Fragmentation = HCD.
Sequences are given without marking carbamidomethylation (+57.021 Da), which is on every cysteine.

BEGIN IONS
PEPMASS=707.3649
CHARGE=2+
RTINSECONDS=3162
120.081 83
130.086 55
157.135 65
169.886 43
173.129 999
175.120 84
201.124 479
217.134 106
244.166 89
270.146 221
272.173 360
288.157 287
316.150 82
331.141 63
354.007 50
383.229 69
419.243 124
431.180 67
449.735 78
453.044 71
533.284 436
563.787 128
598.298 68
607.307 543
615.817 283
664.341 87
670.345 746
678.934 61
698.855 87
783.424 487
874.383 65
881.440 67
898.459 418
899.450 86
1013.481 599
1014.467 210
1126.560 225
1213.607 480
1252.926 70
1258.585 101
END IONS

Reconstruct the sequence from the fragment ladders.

At charge 2+, a precursor m/z of 707.3649 gives a neutral mass of 1412.715 Da.

The y series is read from the C-terminus and starts from water plus a proton (19.018):
y1 175.120: +156.102 = R
y2 272.173: +97.053 = P
y3 419.243: +147.070 = F
y4 533.284: +114.041 = N
y5 670.345: +137.061 = H
y6 783.424: +113.079 = L/I
y7 898.459: +115.035 = D
y8 1013.481: +115.022 = D
y9 1126.560: +113.079 = L/I
y10 1213.607: +87.047 = S
From the last y ion up to MH+: 200.12 = a gap consistent with L/I + S, or T + V

b series | from N-terminus | start H+ (1.007):
b2 201.124: +200.117 = a gap consistent with L/I + S, or T + V
b3 288.157: +87.033 = S
b(n) 881.440: +593.283 = an unresolved gap

Sequence with mass gaps: [200.117 Da]SLDDLHNFPR. Read L as L or I.

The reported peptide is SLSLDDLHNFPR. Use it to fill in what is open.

200.117 = SL (calculated 200.116)
The whole peptide comes to 1412.705 Da, against 1412.715 measured.

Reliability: almost certain
Ion assignments:
175.120: y1
272.173: y2
419.243: y3
533.284: y4
670.345: y5
783.424: y6
898.459: y7
449.735: y7 2+
1013.481: y8
1126.560: y9
563.787: y9 2+
1213.607: y10
607.307: y10 2+
201.124: b2
288.157: b3
881.440: b8
598.298: y10-H2O 2+
270.146: b3-H2O
383.229: b4-H2O
173.129: a2
698.855: precursor-NH3 2+
316.150: int. SLD
431.180: int. SLDD
120.081: imm(F)